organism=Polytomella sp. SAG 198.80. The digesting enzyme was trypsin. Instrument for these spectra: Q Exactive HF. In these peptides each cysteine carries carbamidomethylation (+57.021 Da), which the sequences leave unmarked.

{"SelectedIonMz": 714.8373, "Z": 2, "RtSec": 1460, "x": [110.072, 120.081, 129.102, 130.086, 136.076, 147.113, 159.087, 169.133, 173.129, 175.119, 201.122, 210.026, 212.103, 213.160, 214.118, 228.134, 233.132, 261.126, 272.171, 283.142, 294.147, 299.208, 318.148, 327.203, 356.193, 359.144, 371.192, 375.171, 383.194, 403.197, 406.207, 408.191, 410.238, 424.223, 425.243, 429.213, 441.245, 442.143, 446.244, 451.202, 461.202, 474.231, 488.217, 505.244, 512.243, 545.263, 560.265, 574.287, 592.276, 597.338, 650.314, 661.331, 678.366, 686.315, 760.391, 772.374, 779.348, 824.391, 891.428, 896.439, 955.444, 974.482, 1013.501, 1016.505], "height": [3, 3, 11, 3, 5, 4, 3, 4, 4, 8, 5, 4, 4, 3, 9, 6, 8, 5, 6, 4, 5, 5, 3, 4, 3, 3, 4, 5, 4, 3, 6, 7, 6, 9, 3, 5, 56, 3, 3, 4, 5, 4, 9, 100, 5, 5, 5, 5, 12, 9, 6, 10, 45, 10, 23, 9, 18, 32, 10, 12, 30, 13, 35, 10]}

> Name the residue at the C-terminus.
K (lysine).

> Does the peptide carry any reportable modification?
Yes, modified as follows: oxidation on M5 and oxidation on M12.

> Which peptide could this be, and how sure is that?
VGGLM(+15.99)MYGVPNM(+15.99)K
Probability: 99%

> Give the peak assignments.
a2 129.10; y1-NH3 130.09; immonium Y 136.08; y1 147.11; b3 214.12; GGL internal 228.13; y2 294.15; a4 299.21; GLM(+15.99) internal 318.15; b4 327.20; GGLM(+15.99) internal 375.17; y3 408.19; b5-CH4SO 410.24; y4-CH4SO 441.25; M(+15.99)MY internal 442.14; a5 446.24; MYGV internal 451.20; b5 474.23; y4-NH3 488.22; y4 505.24; y6-CH4SO 597.34; y6 661.33; y7 824.39; y8 955.44

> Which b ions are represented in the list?
b3, b4 and b5.